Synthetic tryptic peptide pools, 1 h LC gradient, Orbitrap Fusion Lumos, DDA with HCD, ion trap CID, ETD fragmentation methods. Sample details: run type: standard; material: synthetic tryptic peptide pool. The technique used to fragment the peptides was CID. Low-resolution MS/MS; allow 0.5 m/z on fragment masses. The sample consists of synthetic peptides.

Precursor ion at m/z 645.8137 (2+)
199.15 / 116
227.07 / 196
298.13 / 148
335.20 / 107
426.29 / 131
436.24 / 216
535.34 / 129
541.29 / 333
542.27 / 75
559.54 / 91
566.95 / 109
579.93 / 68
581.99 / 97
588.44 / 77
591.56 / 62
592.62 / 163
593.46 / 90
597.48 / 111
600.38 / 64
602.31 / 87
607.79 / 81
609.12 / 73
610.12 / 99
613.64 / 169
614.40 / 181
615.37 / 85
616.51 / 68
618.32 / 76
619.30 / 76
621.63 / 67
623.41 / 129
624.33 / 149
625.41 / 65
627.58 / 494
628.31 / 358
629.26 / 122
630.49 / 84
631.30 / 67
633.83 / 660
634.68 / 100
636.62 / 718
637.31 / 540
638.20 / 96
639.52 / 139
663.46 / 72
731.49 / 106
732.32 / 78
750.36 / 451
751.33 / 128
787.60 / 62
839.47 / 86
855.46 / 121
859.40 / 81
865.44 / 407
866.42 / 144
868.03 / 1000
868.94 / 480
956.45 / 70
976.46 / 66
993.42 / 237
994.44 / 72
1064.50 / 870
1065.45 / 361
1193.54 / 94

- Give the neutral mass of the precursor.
  1289.613 Da, obtained as 2 × (m/z − 1.00728).

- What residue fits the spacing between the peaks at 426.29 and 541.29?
  The residue mass of aspartate (D) is 115.03, which matches the gap of 115.00.

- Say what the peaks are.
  {"335.20": "y3 +STK", "436.24": "y4 +T", "535.34": "y5 +V", "663.46": "y6 +Q", "750.36": "y7 +S", "865.44": "y8 +D", "993.42": "y9 +Q", "1064.50": "y10 +A", "1193.54": "y11 +E", "597.48": "y11(2+)", "227.07": "b2 +PE", "298.13": "b3 +A", "426.29": "b4 +Q", "541.29": "b5 +D", "628.31": "b6 +S", "855.46": "b8 +QV", "956.45": "b9 +T", "976.46": "y9-NH3", "588.44": "y11-H2O(2+)", "199.15": "a2", "636.62": "precursor-H2O(2+)", "542.27": "b5 iso1", "629.26": "b6 iso1", "751.33": "y7 iso1", "866.42": "y8 iso1", "994.44": "y9 iso1", "1065.45": "y10 iso1"}

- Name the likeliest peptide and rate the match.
  PEAQDSQVTSTK
P(correct): 0.99

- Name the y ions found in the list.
  y3, y4, y5, y6, y7, y8, y9, y10 and y11.

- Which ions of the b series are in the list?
  b2, b3, b4, b5, b6, b8 and b9.

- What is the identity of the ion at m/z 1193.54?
  m/z: 1193.54 | Ion: y11 | Description: the last 11 residues (EAQDSQVTSTK), charge 1+